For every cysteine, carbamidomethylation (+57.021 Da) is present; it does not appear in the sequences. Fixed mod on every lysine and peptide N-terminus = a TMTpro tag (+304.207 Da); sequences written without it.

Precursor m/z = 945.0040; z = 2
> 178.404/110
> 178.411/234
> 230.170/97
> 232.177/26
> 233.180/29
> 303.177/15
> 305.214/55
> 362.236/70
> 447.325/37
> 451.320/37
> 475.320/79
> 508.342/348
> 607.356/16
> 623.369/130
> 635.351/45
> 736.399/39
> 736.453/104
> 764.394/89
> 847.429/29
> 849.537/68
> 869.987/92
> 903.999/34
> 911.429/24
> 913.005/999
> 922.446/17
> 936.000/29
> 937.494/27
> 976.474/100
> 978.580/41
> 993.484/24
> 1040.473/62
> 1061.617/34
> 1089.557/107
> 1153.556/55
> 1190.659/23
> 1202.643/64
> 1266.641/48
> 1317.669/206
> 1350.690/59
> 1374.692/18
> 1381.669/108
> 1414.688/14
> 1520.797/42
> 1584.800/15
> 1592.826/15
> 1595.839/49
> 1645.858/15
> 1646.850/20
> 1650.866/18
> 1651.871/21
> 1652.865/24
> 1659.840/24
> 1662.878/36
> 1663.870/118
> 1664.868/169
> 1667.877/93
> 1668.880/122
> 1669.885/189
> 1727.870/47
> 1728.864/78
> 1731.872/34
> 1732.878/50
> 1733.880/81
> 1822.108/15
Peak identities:
y1 +K 451.320
y2 +G 508.342
y3 +D 623.369
y4 +L 736.453
y5 +L 849.537
y6 +E 978.580
y9 +CEM[+15.9949] 1414.688
b1 +G 362.236
b2 +I 475.320
b3 +C 635.351
b4 +E 764.394
b5 +M[+15.9949] 911.429
b6 +E 1040.473
b7 +L 1153.556
b8 +L 1266.641
b9 +D 1381.669
y7-CH4SO 1061.617
y8-CH4SO 1190.659
y9-CH4SO 1350.690
b5-CH4SO 847.429
b6-CH4SO 976.474
b7-CH4SO 1089.557
b8-CH4SO 1202.643
b9-CH4SO 1317.669
b10-CH4SO 1374.692
a2 447.325
a3 607.356
a4 736.399
precursor-CH4SO^2 913.005
precursor-H2O^2 936.000
cleaved tag 305.214
Proposed sequence: GICEM[+15.9949]ELLDGK
Estimated confidence: almost certain, 99%
PTMs: oxidation on M5
Chemical formula: C68[13C]14H139N15[15N]4O26S2
Calculated monoisotopic mass: 1887.9931 Da
Matched intensity: 61%
Bonds covered: 10 of 10
Species: Homo sapiens
Observed mass: 1887.993 Da
Residues whose order the peaks leave open: none

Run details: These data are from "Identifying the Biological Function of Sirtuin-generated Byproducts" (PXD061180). Sample: Homo sapiens. Sample details: strain: HCT116; material: cell lysate; extract: soluble fraction after 48-58 °C heat gradient; multiplexed treatments: water control, O-acetyl-ADP-ribose, ADP-ribose, nicotinamide, NAD, AMP (1 mM each). Protein digestion was performed with trypsin. Note that the data were acquired on Orbitrap Fusion Lumos with HCD fragmentation.